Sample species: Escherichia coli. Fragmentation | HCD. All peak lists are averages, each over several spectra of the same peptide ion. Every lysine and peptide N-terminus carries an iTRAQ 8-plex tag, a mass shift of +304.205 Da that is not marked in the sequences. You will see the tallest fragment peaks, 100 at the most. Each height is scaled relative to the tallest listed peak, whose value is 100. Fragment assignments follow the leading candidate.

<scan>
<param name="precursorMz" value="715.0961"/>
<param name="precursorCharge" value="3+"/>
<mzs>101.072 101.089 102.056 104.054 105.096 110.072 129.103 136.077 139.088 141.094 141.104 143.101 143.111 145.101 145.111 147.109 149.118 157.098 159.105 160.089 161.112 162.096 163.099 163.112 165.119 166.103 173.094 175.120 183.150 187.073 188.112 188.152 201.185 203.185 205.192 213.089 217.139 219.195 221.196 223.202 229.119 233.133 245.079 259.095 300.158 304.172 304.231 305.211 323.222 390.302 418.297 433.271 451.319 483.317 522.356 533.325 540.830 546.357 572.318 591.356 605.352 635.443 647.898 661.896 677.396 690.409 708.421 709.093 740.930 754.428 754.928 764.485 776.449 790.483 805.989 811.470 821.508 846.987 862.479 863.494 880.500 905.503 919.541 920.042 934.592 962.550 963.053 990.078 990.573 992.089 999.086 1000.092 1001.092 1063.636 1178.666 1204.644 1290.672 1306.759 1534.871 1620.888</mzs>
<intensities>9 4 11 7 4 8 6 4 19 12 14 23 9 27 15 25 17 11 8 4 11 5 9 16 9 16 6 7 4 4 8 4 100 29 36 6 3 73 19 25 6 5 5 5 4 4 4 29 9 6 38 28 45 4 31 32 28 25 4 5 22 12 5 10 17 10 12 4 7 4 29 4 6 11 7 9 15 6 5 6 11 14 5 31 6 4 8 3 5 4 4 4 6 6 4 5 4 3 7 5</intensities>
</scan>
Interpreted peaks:
* 102.056 = E immonium
* 300.158 = internal ELG
* 305.211 = intact tag
* 390.302 = a_1
* 418.297 = b_1
* 451.319 = y_1
* 483.317 = b_3++
* 522.356 = y_2
* 533.325 = b_2
* 540.830 = b_4++
* 605.352 = b_5++
* 635.443 = y_3
* 661.896 = b_6++
* 690.409 = b_7++
* 709.093 = prec-H2O+++
* 754.928 = b_8++
* 764.485 = y_4
* 805.989 = y_9++
* 811.470 = b_9++
* 821.508 = y_5
* 846.987 = b_10++
* 863.494 = y_10++
* 934.592 = y_6
* 1063.636 = y_7
* 1178.666 = y_8
Candidate peptides:
1) LDKDELGEIAK: near certain, 99%
Formula: C74[13C]21H163N22[15N]3O29
Cleavages seen: 10 of 10
Order not shown by the fragments: none